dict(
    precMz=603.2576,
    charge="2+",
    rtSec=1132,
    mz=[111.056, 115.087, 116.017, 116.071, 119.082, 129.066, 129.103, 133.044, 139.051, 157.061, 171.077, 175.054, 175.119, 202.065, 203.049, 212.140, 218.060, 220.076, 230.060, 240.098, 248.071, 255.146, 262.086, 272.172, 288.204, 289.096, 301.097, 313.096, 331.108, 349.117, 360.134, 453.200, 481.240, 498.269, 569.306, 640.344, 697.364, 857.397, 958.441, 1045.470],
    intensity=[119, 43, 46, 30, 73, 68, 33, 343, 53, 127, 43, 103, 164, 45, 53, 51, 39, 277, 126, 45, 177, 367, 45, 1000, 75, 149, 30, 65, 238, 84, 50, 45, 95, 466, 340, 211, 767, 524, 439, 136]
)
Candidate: C(cam)STC(cam)GAAPEPR, high
Mods: carbamidomethylation on C1 and carbamidomethylation on C4
Calculated monoisotopic mass: 1204.4965 Da
Intensity explained: 85%
Cleavages seen: 9 of 10
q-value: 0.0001
Observed mass: 1204.501 Da
Fragment annotation:
y1 +R 175.119
y2 +P 272.172
y4 +PE 498.269
y5 +A 569.306
y6 +A 640.344
y7 +G 697.364
y8 +C(cam) 857.397
y9 +T 958.441
y10 +S 1045.470
b2 +C(cam)S 248.071
b3 +T 349.117
y2-NH3 255.146
y4-NH3 481.240
b2-H2O 230.060
b3-H2O 331.108
a1 133.044
a2 220.076
int(GA) 129.066
int(C(cam)G) 218.060
int(TC(cam)) 262.086
int(C(cam)GA) 289.096
int(C(cam)GAA) 360.134

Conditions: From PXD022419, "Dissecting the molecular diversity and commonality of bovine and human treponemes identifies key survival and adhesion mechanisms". Sample conditions: organism: Treponema sp. T19; material: cell pellet. Protein cleavage by trypsin. The measurements were made on Q Exactive.